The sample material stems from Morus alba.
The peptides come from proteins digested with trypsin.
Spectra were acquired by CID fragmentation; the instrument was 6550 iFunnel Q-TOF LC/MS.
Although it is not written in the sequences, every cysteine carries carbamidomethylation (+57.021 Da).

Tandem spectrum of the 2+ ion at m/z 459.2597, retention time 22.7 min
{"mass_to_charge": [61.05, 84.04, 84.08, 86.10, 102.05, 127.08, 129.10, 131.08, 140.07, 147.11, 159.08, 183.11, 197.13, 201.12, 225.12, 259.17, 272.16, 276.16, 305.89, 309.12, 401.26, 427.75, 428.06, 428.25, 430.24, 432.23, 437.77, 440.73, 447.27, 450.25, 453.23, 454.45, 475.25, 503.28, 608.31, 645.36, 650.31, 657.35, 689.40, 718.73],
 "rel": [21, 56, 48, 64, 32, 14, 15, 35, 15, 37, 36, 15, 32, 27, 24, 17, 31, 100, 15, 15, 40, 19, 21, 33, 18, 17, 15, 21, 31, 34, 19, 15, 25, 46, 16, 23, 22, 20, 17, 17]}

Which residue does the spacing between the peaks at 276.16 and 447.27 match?
The two peaks differ by 171.11; this matches lysine (K) with carbamylation, residue mass 171.10.

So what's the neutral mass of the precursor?
Neutral mass = 2 × (m/z − 1.00728) = 916.505 Da.

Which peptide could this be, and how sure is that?
EVELK(carb)TR - 90%

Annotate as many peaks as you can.
84.04 = imm. E-H2O; 86.10 = imm. L/I; 102.05 = a1; 201.12 = a2; 276.16 = y2; 430.24 = y3-NH3; 447.27 = y3; 450.25 = precursor-H2O++; 453.23 = b4-H2O; 689.40 = y5

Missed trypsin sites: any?
It has none.

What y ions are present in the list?
y2, y3 and y5.

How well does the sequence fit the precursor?
+7.7 ppm, based on a calculated m/z of 459.2562.